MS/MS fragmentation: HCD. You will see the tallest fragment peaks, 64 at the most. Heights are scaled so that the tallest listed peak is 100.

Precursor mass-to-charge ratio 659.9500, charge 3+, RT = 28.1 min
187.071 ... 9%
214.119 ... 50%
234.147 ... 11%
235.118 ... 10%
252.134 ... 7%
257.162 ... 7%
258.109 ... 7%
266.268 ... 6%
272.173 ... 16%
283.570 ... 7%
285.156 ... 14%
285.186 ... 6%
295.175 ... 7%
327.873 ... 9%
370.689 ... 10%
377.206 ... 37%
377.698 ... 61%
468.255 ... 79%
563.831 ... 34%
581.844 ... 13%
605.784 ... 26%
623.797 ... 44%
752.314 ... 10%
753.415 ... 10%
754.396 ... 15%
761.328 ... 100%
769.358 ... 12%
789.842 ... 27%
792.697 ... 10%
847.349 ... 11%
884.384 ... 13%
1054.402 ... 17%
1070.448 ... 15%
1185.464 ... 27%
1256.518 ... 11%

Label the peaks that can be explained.
187.071 = AD internal | 214.119 = b3 | 234.147 = y2 | 235.118 = PH internal | 252.134 = GPP internal | 257.162 = a4 | 258.109 = AAD internal | 285.156 = b4 | 468.255 = y4 | 752.314 = y7-NH3 | 761.328 = y15^2+ | 769.358 = y7 | 789.842 = y16^2+ | 847.349 = y17^2+ | 884.384 = y8 | 1070.448 = y10 | 1185.464 = y11 | 1256.518 = y12

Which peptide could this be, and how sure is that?
AAAADGPPAADGEDGQ[+0.9840]DPHSK
ID confidence: near certain, 99%

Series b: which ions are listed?
b3 and b4.